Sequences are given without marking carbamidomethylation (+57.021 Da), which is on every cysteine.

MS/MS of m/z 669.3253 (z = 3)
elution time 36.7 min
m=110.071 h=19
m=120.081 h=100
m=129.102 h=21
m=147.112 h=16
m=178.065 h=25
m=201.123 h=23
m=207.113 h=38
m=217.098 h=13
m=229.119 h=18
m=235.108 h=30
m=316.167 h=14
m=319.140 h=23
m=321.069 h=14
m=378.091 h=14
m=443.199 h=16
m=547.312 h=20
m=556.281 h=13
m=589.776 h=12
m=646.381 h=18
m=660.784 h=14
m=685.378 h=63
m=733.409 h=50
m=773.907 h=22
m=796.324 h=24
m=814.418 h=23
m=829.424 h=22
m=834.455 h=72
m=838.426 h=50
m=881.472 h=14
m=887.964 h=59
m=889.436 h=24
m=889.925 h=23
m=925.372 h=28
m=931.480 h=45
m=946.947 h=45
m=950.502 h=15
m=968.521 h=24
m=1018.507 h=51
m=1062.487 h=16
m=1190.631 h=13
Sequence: IDQTRPVASLEDSQFHY
Conf.: fairly confident, 90%
Could also be: none
Elemental formula: C88H132N24O30; Theoretical neutral mass: 2004.9541 Da; Error: -0.0 ppm; Bonds covered: 7 of 16; Peptide ends: one end was not made by the enzyme; Residues the ladder does not order: Q3-A8, D12-F15, H16-Y17
Ion assignments: 110.071 immonium H; 120.081 immonium F; 201.123 a2; 229.119 b2; 319.140 y2; 796.324 y6; 881.472 b8; 889.436 y15(2+); 925.372 y7; 946.947 y16(2+); 950.502 b9-H2O; 968.521 b9

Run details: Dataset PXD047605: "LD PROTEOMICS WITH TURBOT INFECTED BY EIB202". Sampled organism(s): Scophthalmus maximus. Recorded for this sample: material: liver lipid droplets; time: 48 hours post-injection; treatment: PBS injection (control). Digestion protease: trypsin. Fragmentation by HCD; spectra measured on Q Exactive HF.